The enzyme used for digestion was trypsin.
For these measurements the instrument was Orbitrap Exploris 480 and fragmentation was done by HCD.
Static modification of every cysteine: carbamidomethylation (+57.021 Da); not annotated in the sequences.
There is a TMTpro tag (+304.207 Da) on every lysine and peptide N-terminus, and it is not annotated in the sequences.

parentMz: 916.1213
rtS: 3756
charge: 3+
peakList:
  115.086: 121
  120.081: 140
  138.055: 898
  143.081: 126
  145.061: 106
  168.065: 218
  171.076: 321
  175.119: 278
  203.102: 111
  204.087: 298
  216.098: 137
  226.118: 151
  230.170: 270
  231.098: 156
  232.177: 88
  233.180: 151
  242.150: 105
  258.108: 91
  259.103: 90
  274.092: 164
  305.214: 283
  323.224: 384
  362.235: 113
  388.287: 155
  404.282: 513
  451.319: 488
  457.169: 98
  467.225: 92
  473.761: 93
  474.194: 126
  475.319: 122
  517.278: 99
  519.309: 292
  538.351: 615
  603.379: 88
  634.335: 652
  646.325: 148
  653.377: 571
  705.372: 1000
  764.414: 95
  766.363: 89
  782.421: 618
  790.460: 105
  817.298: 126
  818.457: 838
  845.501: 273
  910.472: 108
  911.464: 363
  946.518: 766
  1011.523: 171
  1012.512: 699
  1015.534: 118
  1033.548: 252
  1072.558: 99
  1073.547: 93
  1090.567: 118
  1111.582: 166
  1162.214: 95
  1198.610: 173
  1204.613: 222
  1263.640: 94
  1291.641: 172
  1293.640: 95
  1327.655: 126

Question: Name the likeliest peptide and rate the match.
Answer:
1) VDN[Deamidated]ALQSGNSQESVTEQ[Deamidated]DSK	0.99

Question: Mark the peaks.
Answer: y1 (451.32); y2 (538.35); y3 (653.38); y4 (782.42); y5 (911.46); y6 (1012.51); y7 (1111.58); y8 (1198.61); y9 (1327.66); b1 (404.28); b2 (519.31); b3 (634.34); b4 (705.37); b5 (818.46); b6 (946.52); b7 (1033.55); b8 (1090.57); b9 (1204.61); b10 (1291.64); y4-H2O (764.41); b7-H2O (1015.53); b8-H2O (1072.56); b8-NH3 (1073.55); a5 (790.46); a10 (1263.64); internal-SG (145.06); internal-TE-CO (203.10); internal-QS (216.10); internal-TE (231.10); internal-LQ (242.15); internal-QE (258.11); internal-SGN (259.10); tag ion (305.21)

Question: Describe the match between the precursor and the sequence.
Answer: The calculated m/z comes out at 916.1219, for an error of -0.6 ppm.

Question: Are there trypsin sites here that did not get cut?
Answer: No site was missed.

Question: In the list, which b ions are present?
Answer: b1, b2, b3, b4, b5, b6, b7, b8, b9 and b10.

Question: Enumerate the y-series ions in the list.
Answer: y1, y2, y3, y4, y5, y6, y7, y8 and y9.